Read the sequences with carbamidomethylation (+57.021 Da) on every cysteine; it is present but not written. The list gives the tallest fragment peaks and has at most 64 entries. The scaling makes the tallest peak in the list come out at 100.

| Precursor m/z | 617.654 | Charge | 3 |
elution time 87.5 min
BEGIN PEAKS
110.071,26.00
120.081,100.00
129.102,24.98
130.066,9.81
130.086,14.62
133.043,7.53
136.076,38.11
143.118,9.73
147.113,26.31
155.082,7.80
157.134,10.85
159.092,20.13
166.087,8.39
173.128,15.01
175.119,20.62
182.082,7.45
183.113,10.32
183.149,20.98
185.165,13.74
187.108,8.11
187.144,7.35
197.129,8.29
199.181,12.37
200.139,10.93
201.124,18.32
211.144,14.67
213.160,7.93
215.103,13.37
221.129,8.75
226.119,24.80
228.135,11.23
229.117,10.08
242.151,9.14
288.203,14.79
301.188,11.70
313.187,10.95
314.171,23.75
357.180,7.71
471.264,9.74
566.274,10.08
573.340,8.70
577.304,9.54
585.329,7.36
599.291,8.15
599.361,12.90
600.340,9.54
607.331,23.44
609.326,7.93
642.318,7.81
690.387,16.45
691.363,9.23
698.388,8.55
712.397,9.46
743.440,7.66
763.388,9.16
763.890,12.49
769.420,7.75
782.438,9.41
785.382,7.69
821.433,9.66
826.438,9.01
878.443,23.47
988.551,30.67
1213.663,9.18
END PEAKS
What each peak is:
147.113	y1
577.304	y5
690.387	y6
821.433	y7
878.443	y8
313.187	b3
826.438	b8
129.102	y1-H2O
130.086	y1-NH3
157.134	a2
120.081	imm F
Likeliest peptide: ALQLVDDAFGMLMEGLK 90%
Intensity explained: 28%; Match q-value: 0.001; Precursor neutral mass: 1849.940 Da; Residues whose order the peaks leave open: A1-Q3, L4-A8, M13-L16

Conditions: Sample species: Rattus norvegicus. Sample details: material: decellularized polycaprolactone fiber reinforced biotube. The proteins underwent trypsin digestion. Acquisition: HCD on Orbitrap Fusion.